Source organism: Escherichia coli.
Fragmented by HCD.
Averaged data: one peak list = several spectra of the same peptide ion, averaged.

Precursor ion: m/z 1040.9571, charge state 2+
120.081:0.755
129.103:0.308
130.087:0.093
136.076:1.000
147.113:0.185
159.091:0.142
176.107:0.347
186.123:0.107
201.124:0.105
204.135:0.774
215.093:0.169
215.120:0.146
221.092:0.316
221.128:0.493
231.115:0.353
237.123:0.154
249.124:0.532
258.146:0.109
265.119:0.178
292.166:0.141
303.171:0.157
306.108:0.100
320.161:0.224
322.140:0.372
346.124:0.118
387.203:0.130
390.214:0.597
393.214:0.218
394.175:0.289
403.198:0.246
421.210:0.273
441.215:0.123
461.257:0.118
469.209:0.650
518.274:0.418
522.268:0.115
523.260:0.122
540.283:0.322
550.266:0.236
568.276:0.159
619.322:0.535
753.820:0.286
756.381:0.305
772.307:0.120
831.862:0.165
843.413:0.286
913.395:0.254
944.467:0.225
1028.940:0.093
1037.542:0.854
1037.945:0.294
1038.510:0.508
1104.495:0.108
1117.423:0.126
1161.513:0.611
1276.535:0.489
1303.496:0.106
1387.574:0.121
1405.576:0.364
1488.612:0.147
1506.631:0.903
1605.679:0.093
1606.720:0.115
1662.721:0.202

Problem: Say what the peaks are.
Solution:
  136.076 imm Y
  204.135 y2
  120.081 imm F
  390.214 y3
  619.322 y6
  249.124 b2
  221.128 a2
  518.274 y5
  231.115 b2-H2O
  129.103 y1-H2O
  756.381 y7
  394.175 b3-H2O
  843.413 y8
  944.467 y9
  147.113 y1
  159.091 imm W
  461.257 y4
  1104.495 y11
  186.123 y2-H2O
  130.087 y1-NH3

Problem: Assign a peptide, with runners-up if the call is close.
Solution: FTYSVTYDGCTSHTGAWGK (prob. 99%)

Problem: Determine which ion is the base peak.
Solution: The peak at m/z 136.076 is the ion imm Y, which here means the immonium ion of tyrosine.